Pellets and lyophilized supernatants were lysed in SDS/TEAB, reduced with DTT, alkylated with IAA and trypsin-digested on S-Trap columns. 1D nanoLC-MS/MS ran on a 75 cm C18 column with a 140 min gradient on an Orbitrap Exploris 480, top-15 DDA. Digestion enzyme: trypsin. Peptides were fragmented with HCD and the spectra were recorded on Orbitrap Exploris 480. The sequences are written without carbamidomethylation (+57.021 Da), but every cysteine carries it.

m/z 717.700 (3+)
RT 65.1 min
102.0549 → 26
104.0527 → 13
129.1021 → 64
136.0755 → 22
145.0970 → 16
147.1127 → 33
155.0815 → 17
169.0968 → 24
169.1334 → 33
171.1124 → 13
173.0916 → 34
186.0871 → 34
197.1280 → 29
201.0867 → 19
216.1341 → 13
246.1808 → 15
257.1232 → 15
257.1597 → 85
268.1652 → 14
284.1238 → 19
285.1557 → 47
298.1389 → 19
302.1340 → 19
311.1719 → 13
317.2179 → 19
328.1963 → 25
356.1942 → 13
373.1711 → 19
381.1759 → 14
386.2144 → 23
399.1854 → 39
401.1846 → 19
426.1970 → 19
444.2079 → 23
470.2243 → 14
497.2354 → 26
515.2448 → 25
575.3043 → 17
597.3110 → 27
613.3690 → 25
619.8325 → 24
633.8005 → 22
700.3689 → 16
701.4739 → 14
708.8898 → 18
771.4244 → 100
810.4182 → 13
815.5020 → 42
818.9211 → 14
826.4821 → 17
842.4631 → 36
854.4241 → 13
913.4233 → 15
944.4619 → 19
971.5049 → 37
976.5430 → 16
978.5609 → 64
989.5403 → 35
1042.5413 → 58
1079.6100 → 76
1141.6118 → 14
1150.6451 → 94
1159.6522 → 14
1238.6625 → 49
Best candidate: ATEAAAPAETPVAEAPVVEEAK
Reliability: very high
Mods: none | Molecular formula: C93H151N23O35 | Intensity explained: 46% | Species: Bacteroides intestinalis | Observed mass: 2150.078 Da | Residues whose order the peaks leave open: A1-T2, P7-T10, P16-V17, V18-A21
Fragment assignments: E immonium = 102.05, y1-H2O = 129.10, a2 = 145.10, y1 = 147.11, b2-H2O = 155.08, b2 = 173.09, PVA internal = 268.17, b3-H2O = 284.12, PAE internal = 298.14, b3 = 302.13, AAAP internal = 311.17, b4 = 373.17, y7 2+ = 386.21, PAET internal = 399.19, b5-H2O = 426.20, b5 = 444.21, b6-H2O = 497.24, b6 = 515.24, y5 = 575.30, y12 2+ = 619.83, y7 = 771.42, y16-NH3 2+ = 810.42, y16 2+ = 818.92, y8 = 842.46, b10 = 913.42, y9 = 971.50, y10 = 1042.54, y11 = 1141.61, y12 = 1238.66
Likely co-fragmented peptide: AGGVATYNATLVAVK (2+, m/z 717.90): b3 = 186.09, y2 = 246.18, b4 = 285.16, y3 = 317.22, b5 = 356.19, y8 = 815.50, y9 = 978.56, y10 = 1079.61, y11 = 1150.65